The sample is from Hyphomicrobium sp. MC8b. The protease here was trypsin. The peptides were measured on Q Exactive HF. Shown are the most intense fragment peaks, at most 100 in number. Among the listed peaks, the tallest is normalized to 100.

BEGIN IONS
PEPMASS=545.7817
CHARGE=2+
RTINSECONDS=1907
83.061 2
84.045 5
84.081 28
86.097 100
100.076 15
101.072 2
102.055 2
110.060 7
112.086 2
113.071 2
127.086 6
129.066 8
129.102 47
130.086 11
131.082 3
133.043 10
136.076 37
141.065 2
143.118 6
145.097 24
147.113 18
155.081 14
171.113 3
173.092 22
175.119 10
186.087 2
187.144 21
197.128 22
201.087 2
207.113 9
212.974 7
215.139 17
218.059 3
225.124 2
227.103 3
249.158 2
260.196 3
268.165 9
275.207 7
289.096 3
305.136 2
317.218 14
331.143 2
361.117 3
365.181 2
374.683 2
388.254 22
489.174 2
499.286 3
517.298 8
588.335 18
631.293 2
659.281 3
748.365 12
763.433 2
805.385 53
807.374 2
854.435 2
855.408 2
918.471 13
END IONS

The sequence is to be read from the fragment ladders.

The precursor appears at m/z 545.7817 with charge 2+; its neutral mass is 1089.549 Da.

The y ions, taken from the C-terminus, build up from water plus a proton (19.018):
y1 147.113: +128.095 = K
y2 260.196: +113.083 = L/I
y3 317.218: +57.022 = G
y4 388.254: +71.036 = A
y5 517.298: +129.044 = E
y6 588.335: +71.037 = A
y7 748.365: +160.030 = C(+57.02)
y8 805.385: +57.020 = G
y9 918.471: +113.086 = L/I
Interval from the last y ion to the full peptide (MH+): 172.09 = perhaps A + T (order unknown)

Result: [172.09 Da]LGC[+57.0215]AEAGLK, incomplete where a mass is shown. L stands for leucine or isoleucine, which have the same mass.

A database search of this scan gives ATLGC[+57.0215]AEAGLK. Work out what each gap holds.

AT weighs 172.085, for the gap of 172.09.
Calculated mass 1089.549 Da; observed 1089.549 Da.

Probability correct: 0.99
Peak labels: y1+ = 147.11 | y2+ = 260.20 | y3+ = 317.22 | y4+ = 388.25 | y5+ = 517.30 | y6+ = 588.34 | y7+ = 748.37 | y7++ = 374.68 | y8+ = 805.39 | y9+ = 918.47 | b2+ = 173.09 | y1-H2O+ = 129.10 | y1-NH3+ = 130.09 | y5-H2O+ = 499.29 | b2-H2O+ = 155.08 | b3-H2O+ = 268.17 | a2+ = 145.10 | internal AG-CO = 101.07 | internal AG = 129.07 | internal LG-CO = 143.12 | internal LG = 171.11 | internal TL-CO = 187.14 | internal TL-H2O = 197.13 | internal AE = 201.09 | internal TL = 215.14 | internal GC[+57.0215] = 218.06 | internal GC[+57.0215]A = 289.10 | internal LGC[+57.0215] = 331.14 | internal C[+57.0215]AE = 361.12 | E-H2O immonium = 84.05 | K-NH3 immonium = 84.08 | L/I immonium = 86.10 | E immonium = 102.06 | C(cam) immonium = 133.04